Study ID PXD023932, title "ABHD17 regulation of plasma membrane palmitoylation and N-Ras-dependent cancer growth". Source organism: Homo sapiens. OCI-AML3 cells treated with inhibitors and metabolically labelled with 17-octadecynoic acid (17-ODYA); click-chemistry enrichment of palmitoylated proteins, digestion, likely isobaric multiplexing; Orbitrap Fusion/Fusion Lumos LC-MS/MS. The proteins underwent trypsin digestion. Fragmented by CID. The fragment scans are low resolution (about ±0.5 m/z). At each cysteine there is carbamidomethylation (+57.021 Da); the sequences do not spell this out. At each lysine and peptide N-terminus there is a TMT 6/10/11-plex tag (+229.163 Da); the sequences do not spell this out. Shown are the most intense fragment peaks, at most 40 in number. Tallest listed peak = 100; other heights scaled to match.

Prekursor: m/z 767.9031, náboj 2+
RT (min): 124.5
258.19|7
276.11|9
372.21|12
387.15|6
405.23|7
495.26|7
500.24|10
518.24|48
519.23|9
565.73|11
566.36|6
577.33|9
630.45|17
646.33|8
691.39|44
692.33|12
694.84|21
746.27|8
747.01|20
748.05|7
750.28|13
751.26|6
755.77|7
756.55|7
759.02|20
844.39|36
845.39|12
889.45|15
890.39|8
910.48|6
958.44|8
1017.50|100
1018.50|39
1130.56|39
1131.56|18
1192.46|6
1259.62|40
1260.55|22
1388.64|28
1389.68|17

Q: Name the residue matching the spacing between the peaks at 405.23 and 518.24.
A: Delta = 113.01; match: leucine or isoleucine (L/I) (residue mass 113.08).

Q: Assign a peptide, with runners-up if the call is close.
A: LSFNPTQLEEQ (prob. 0.99)

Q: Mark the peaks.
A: 276.11 is y2 +EQ, 405.23 is y3 +E, 518.24 is y4 +L, 646.33 is y5 +Q, 844.39 is y7 +PT, 958.44 is y8 +N, 1192.46 is y10 +SF, 577.33 is b3 +LSF, 691.39 is b4 +N, 889.45 is b6 +PT, 1017.50 is b7 +Q, 1130.56 is b8 +L, 1259.62 is b9 +E, 1388.64 is b10 +E, 258.19 is y2-H2O, 387.15 is y3-H2O, 500.24 is y4-H2O, 759.02 is parent-H2O²⁺, 519.23 is y4+i, 692.33 is b4+i, 845.39 is y7+i, 890.39 is b6+i, 1018.50 is b7+i, 1131.56 is b8+i, 1260.55 is b9+i, 1389.68 is b10+i